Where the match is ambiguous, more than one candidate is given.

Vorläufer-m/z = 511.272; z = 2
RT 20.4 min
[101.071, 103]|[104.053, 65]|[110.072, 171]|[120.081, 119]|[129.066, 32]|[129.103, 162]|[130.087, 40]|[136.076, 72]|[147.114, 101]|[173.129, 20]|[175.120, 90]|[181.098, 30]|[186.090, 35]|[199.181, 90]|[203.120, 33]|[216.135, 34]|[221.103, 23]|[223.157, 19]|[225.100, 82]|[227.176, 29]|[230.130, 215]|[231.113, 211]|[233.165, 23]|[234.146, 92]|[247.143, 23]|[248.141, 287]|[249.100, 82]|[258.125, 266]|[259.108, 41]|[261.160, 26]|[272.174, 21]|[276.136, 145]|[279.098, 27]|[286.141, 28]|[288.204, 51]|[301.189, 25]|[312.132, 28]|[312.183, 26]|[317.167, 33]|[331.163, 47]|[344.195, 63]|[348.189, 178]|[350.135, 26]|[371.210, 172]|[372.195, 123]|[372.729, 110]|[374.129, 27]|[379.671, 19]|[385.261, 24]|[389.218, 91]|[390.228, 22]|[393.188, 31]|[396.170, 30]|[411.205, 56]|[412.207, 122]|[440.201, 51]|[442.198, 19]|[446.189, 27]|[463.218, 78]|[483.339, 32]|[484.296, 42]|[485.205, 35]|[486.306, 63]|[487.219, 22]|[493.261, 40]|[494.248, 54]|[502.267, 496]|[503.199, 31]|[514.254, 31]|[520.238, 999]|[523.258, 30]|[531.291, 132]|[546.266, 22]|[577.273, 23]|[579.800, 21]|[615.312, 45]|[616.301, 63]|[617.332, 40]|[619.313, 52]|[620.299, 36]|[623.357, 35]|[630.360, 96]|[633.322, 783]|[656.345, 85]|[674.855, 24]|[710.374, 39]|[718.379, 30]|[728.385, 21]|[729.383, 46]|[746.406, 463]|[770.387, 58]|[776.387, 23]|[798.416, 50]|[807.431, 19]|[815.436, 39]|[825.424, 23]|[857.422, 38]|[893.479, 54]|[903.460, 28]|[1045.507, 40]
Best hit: QFIIGDNSK (confidence 99%)
Mods: none
Theoretical neutral mass: 1020.5240 Da
Protein match: L-glutamate gamma-semialdehyde dehydrogenase (putA, Q725V6)
Organism: Nitratidesulfovibrio vulgaris
Observed mass: 1020.529 Da
Order not shown by the fragments: none
Interpreted peaks: a1 101.07, imm. F 120.08, y1-18 129.10, y1-17 130.09, y1 147.11, int II-28 199.18, y2-18 216.14, int II 227.18, int FI-28 233.17, y2 234.15, a2 248.14, b2-18 258.13, b2-17 259.11, int FI 261.16, b2 276.14, int IGD 286.14, y6^2 317.17, y3-17 331.16, y3 348.19, b3-18 371.21, b3-17 372.20, int GDNS 374.13, b3 389.22, y4-17 446.19, y4 463.22, b4-18 484.30, prec-18^2 502.27, y5 520.24, y6-18 615.31, y6-17 616.30, y6 633.32, b6-18 656.35, y7-17 729.38, y7 746.41, b7-18 770.39, b8-18 857.42, y8 893.48
Likely co-fragmented peptide: FKDVEVGQVNEIR, 3+, precursor 511.61. Ions: y1 175.12, y2 288.20, y4 531.29, b5 619.31, y5 630.36, b6 718.38, y7 815.44, b8 903.46

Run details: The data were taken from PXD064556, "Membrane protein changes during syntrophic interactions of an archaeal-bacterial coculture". Species listed for the study: Nitratidesulfovibrio vulgaris str. Hildenborough and Methanococcus maripaludis S2. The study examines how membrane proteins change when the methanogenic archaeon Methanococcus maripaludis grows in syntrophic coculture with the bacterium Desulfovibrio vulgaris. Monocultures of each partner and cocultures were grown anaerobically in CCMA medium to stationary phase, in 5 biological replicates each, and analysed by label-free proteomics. Sample conditions: material: whole cells; medium: CCMA medium, anaerobic, 37 °C; time: stationary phase. The proteins had been digested by trypsin. The spectra come from Orbitrap Exploris 480, and fragmentation was by HCD.